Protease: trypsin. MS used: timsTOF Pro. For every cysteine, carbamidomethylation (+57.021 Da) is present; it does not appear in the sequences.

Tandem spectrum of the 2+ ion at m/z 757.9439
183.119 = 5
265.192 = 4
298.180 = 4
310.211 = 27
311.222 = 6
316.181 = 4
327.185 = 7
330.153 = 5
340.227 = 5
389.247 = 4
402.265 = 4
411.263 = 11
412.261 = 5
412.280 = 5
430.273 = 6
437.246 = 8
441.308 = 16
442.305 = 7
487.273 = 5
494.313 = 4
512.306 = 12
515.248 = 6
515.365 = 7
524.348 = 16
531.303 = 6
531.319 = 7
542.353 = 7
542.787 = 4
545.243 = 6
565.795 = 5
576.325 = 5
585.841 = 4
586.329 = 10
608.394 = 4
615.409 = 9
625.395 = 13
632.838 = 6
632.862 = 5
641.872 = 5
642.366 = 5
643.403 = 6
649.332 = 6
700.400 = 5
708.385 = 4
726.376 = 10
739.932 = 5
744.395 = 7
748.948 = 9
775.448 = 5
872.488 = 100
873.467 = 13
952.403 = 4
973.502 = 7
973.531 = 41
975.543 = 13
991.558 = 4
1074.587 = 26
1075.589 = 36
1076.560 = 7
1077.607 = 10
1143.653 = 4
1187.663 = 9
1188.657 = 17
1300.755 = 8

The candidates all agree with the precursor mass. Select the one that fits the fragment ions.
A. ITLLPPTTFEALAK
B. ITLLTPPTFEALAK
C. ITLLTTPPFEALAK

ITLLTTPPFEALAK, option C. Counting the matched b and y ions gives 6 for A, 9 for B and 12 for C.

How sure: 99%
Fragment annotation:
m/z 310.211: b3-18
m/z 402.265: y4
m/z 441.308: b4
m/z 487.273: y9^2
m/z 524.348: b5-18
m/z 531.319: y5
m/z 542.353: b5
m/z 615.409: a6
m/z 625.395: b6-18
m/z 641.872: y12-18^2
m/z 642.366: y12-17^2
m/z 643.403: b6
m/z 748.948: precursor-18^2
m/z 775.448: y7
m/z 872.488: y8
m/z 973.531: y9
m/z 1074.587: y10
m/z 1187.663: y11
m/z 1300.755: y12